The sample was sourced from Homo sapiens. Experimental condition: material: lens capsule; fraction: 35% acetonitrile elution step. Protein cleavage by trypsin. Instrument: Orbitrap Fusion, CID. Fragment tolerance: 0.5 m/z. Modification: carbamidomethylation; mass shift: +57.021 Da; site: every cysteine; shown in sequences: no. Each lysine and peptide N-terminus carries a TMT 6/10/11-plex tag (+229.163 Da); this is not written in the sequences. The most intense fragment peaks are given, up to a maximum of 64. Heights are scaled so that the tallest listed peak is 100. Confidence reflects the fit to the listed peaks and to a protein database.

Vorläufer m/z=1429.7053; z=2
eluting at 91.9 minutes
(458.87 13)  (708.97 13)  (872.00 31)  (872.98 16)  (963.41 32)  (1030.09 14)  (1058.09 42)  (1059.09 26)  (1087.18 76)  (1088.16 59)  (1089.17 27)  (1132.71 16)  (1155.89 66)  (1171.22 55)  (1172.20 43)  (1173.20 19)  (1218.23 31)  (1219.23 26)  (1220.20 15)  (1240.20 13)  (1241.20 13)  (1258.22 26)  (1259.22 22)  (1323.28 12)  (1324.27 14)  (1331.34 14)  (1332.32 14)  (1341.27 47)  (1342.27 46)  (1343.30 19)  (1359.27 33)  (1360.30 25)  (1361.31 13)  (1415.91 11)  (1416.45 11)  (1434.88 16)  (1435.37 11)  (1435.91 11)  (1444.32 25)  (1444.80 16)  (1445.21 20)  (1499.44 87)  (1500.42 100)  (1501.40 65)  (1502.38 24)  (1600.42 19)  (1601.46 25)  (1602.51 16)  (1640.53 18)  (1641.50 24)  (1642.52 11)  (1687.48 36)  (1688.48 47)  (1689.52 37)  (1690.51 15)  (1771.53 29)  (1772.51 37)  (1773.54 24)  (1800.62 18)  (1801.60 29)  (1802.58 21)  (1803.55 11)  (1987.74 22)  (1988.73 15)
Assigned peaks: 1500.42 is y14 13C; 1499.44 is y14; 1087.18 is y10; 1088.16 is y10 13C; 1171.22 is b7; 1688.48 is y16 13C; 1341.27 is b9-H2O; 1342.27 is b9-H2O 13C; 1172.20 is b7 13C; 1058.09 is b6; 1772.51 is b13 13C; 1687.48 is y16; 1359.27 is b9; 1218.23 is y11; 872.00 is b5; 1771.53 is b13; 1059.09 is b6 13C; 1258.22 is b8; 1219.23 is y11 13C; 1360.30 is b9 13C; 1259.22 is b8 13C; 1600.42 is y15; 1640.53 is b12; 1800.62 is y17; 872.98 is b5 13C; 1331.34 is y12 or a9; 1030.09 is a6; 1241.20 is b8-NH3; 1240.20 is b8-H2O; 458.87 is b2; 708.97 is b4
Proposed peptide: NDYSYWLSTPALMPMNMAPITGR (prob. 90%)
Modifications: only the fixed ones
Chemical formula: C125[13C]4H197N30[15N]O36S3
Error: +5.5 ppm
Explained intensity: 60%
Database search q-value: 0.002
Source protein: Collagen alpha-3(IV) chain (COL4A3, Q01955)
Neutral mass: 2857.396 Da
Residues the ladder does not order: N1-D2, Y3-S4, P10-L12, P14-R23